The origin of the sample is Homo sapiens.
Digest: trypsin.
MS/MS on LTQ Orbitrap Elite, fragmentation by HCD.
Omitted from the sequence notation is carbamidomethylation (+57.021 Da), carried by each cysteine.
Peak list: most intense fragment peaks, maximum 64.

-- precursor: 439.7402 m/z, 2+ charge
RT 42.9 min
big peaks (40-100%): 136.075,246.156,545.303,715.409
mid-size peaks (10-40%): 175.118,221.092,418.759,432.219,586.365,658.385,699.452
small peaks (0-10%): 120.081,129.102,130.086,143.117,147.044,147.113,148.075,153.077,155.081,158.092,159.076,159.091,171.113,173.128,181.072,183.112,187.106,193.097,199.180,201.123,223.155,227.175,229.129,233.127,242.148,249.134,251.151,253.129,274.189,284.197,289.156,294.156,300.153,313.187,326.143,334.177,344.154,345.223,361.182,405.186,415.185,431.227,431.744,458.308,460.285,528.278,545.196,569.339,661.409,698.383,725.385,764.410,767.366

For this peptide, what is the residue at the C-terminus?
R, that is, arginine.

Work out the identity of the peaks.
175.118 (y1) | 246.156 (y2) | 361.182 (y3) | 432.219 (y4) | 545.303 (y5) | 658.385 (y6) | 715.409 (y7) | 221.092 (b2) | 334.177 (b3) | 158.092 (y1-17) | 229.129 (y2-17) | 344.154 (y3-17) | 528.278 (y5-17) | 698.383 (y7-17) | 193.097 (a2) | 431.227 (p-17^2) | 143.117 (internal GI-28) | 171.113 (internal GI) | 199.180 (internal IL-28) | 227.175 (internal IL) | 284.197 (internal GIL) | 300.153 (internal LAD) | 136.075 (immonium Y)

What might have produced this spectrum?
* YGILADAR, very high, 99%

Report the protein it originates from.
Fermitin family homolog 3 (FERMT3, Q86UX7), residues 83 to 90.

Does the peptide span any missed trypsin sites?
None present.

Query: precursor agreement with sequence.
The calculated value is m/z 439.7402, and the resulting error is +0.1 ppm.